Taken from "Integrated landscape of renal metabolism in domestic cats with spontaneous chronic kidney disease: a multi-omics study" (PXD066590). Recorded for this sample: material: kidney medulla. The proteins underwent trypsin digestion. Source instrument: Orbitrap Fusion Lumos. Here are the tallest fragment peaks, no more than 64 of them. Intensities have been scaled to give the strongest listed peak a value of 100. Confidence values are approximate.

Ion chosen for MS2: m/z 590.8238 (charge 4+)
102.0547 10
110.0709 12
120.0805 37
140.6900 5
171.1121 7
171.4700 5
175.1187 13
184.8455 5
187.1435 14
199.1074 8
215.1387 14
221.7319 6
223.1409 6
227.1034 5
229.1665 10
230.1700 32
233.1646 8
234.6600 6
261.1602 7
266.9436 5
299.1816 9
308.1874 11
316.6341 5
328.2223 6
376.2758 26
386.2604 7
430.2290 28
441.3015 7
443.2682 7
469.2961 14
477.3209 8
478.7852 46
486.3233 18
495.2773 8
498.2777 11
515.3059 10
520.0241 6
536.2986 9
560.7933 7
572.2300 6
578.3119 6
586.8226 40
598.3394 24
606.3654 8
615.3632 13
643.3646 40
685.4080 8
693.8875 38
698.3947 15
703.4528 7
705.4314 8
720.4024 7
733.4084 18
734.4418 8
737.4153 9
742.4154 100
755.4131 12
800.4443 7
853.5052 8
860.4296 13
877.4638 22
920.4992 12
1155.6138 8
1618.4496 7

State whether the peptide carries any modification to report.
Modified: yes (a TMT 6/10/11-plex tag on K2).

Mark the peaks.
m/z 175.1187: y1
m/z 515.3059: y4
m/z 443.2682: y8++
m/z 478.7852: y9++
m/z 536.2986: y10++
m/z 586.8226: y11++
m/z 643.3646: y12++
m/z 693.8875: y13++
m/z 742.4154: y14++
m/z 495.2773: y14+++
m/z 486.3233: b2
m/z 615.3632: b3
m/z 308.1874: b3++
m/z 877.4638: b5
m/z 498.2777: y4-NH3
m/z 698.3947: y6-NH3
m/z 1155.6138: y11-NH3
m/z 578.3119: y11-NH3++
m/z 733.4084: y14-H2O++
m/z 469.2961: b2-NH3
m/z 234.6600: b2-H2O++
m/z 598.3394: b3-NH3
m/z 299.1816: b3-H2O++
m/z 860.4296: b5-NH3
m/z 430.2290: b5-H2O++
m/z 171.1121: internal GL
m/z 187.1435: internal TI-CO
m/z 199.1074: internal PT
m/z 215.1387: internal TI
m/z 102.0547: Imm-E
m/z 120.0805: Imm-F
m/z 230.1700: cleaved tag

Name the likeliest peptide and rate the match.
QK(+229.16)EFDPTITDAGLSLPSRR (confidence 0.99)

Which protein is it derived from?
Caldesmon 1 (CALD1, A0ABI7WYJ1), residues 188 to 206.